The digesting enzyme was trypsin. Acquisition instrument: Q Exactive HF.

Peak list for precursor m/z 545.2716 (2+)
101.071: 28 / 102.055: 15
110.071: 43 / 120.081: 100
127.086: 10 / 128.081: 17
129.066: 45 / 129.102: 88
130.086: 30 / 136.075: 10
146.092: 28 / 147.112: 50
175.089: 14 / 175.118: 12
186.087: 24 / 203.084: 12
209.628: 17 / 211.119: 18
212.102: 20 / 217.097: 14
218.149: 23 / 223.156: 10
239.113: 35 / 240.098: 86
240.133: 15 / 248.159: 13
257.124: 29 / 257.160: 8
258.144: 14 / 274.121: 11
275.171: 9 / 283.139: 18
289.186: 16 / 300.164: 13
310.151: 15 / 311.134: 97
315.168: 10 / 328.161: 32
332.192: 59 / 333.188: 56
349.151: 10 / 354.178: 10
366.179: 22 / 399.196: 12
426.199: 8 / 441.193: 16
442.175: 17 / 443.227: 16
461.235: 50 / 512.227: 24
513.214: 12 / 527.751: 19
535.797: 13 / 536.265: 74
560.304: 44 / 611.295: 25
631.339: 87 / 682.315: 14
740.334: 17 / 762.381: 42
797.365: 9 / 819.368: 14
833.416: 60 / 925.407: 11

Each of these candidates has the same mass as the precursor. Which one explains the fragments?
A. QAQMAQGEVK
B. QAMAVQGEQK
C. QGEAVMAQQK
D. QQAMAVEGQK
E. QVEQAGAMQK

(D)

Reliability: secure, 99%
Annotation: 101.071 a(1); 102.055 E immonium; 129.102 y(1)-H2O; 130.086 y(1)-NH3; 147.112 y(1); 175.089 int. AM-CO; 186.087 int. GQ; 203.084 int. AM; 239.113 b(2)-H2O; 240.098 b(2)-NH3; 257.124 b(2); 257.160 y(2)-H2O; 258.144 y(2)-NH3; 274.121 int. AMA; 275.171 y(2); 300.164 a(3); 310.151 b(3)-H2O; 311.134 b(3)-NH3; 315.168 y(3)-NH3; 328.161 b(3); 332.192 y(3); 441.193 b(4)-H2O; 442.175 b(4)-NH3; 443.227 y(4)-H2O; 461.235 y(4); 512.227 b(5)-H2O; 513.214 b(5)-NH3; 536.265 p-H2O++; 560.304 y(5); 611.295 b(6)-H2O; 631.339 y(6); 740.334 b(7)-H2O; 762.381 y(7); 797.365 b(8)-H2O; 833.416 y(8)